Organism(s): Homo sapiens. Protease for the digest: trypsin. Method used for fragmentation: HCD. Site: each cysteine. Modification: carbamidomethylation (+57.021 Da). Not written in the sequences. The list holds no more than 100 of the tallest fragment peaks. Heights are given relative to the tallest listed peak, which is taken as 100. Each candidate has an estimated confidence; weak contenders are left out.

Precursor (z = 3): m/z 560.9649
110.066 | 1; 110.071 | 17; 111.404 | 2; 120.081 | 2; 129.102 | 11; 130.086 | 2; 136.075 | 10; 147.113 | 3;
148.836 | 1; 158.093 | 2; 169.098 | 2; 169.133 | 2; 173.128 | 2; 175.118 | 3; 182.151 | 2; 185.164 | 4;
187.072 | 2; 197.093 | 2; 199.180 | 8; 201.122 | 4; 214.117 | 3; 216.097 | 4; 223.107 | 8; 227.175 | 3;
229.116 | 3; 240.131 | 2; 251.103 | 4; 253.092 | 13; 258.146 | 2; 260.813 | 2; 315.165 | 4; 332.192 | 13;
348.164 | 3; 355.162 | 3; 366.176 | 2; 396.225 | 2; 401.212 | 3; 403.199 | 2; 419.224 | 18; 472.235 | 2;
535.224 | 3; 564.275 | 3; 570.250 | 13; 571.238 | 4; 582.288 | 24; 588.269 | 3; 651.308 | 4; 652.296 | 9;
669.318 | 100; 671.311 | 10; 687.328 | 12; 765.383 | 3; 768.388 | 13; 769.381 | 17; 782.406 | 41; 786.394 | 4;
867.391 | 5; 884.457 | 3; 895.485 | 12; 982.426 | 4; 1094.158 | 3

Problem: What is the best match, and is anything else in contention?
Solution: VNTSEGVVLLSYSGQK (confident, 99%)

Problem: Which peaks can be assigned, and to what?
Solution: [(129.102, "y1-H2O"), (130.086, "y1-NH3"), (136.075, "imm Y"), (147.113, "y1"), (173.128, "int. LS-CO"), (187.072, "int. EG"), (197.093, "b2-NH3"), (199.180, "int. LL-CO"), (201.122, "int. LS"), (214.117, "b2"), (216.097, "int. NT"), (223.107, "int. SY-CO"), (227.175, "int. LL"), (251.103, "int. SY"), (258.146, "y2-NH3"), (315.165, "b3"), (332.192, "y3"), (401.212, "y4-H2O"), (419.224, "y4"), (564.275, "y5-H2O"), (570.250, "b6-H2O"), (571.238, "b6-NH3"), (582.288, "y5"), (651.308, "y6-H2O"), (652.296, "y6-NH3"), (669.318, "y6"), (687.328, "b7"), (765.383, "y7-NH3"), (768.388, "b8-H2O"), (782.406, "y7"), (786.394, "b8"), (895.485, "y8")]

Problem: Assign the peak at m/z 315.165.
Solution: The peak at m/z 315.165 is b3: the first 3 residues (VNT), charge 1+.

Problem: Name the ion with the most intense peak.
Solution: The annotation at m/z 669.318 is y6, which stands for the last 6 residues (SYSGQK), charge 1+.

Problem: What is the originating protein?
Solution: Msx2-interacting protein (SPEN, Q96T58), residues 2808 to 2823.

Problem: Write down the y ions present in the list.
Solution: y1, y3, y4, y5, y6, y7 and y8.